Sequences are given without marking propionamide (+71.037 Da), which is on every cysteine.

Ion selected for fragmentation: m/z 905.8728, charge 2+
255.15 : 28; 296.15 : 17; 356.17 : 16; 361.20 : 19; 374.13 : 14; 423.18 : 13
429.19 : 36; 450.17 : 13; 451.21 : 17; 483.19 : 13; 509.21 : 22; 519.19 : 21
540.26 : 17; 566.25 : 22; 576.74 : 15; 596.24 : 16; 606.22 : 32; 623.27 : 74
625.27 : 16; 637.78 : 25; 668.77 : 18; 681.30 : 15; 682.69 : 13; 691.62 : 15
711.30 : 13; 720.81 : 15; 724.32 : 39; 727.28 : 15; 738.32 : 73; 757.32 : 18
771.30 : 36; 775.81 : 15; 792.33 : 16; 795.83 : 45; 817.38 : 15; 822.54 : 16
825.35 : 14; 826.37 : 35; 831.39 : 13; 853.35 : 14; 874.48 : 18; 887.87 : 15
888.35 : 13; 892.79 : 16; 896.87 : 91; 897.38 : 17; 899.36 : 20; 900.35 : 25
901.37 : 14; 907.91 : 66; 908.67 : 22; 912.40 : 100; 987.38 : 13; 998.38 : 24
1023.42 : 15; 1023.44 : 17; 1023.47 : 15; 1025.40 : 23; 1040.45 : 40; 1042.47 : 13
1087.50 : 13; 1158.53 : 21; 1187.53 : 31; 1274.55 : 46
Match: YGDGGSSFQSTTGHCVH - confident
Backbone bonds with an ion: 13 of 16
Protein: Heterogeneous nuclear ribonucleoprotein H2 (HNRNPH2, P55795)
Protein positions: 276-292
Neutral mass: 1809.731 Da
Assignments:
255.15	y2
429.19	y3
450.17	b5
519.19	b6-H2O
566.25	y4
606.22	b7-H2O
623.27	y5
637.78	y11^2
681.30	y12^2
724.32	y6
738.32	y14^2
771.30	b8
795.83	y15^2
825.35	y7
896.87	parent-H2O^2
899.36	b9
912.40	y8
1023.44	y9-NH3
1040.45	y9
1187.53	y10
1274.55	y11

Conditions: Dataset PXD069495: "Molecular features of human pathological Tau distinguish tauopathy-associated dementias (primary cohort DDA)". The sample under study is from Homo sapiens. The digestion used trypsin. MS used: timsTOF Pro.